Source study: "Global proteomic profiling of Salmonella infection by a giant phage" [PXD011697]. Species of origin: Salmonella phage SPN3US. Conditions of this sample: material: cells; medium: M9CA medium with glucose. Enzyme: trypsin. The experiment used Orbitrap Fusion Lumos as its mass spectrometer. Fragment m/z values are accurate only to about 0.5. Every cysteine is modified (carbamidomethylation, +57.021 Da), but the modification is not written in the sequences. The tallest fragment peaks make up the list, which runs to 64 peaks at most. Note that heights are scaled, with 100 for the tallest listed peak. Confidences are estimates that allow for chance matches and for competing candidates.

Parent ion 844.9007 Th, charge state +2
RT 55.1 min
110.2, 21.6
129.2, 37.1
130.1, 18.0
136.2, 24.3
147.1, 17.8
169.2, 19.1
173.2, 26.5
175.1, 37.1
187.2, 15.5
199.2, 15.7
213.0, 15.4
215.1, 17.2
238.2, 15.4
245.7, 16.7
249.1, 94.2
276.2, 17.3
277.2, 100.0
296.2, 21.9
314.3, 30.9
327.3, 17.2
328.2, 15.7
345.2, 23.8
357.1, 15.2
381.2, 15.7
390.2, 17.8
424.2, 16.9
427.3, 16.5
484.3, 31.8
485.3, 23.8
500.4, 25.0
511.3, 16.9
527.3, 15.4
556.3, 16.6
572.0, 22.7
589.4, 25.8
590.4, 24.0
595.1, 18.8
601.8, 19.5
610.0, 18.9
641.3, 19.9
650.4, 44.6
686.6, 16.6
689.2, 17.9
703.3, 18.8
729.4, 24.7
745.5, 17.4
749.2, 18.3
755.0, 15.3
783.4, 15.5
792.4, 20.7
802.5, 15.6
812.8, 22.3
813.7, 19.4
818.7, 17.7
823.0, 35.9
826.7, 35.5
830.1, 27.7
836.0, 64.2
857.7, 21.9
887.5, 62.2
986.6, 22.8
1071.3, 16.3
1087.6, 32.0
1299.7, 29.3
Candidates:
#1 M[Dioxidation]LLPDTVGTGGDSHTR (0.85)
Error: +2.0 ppm | Matched intensity: 42% | Cleavages seen: 10 of 15 | Precursor neutral mass: 1687.787 Da | Order not shown by the fragments: M1-L2, G8-T9, G10-D12, S13-H14
What each peak is:
mz,ion
110.2,imm(H)
136.2,a1
175.1,y1
249.1,a2
276.2,y2
277.2,b2
390.2,b3
500.4,y4
601.8,y12++
650.4,y13++
703.3,b6
729.4,y7
802.5,b7
836.0,p-H2O++
887.5,y9
986.6,y10
1087.6,y11
1299.7,y13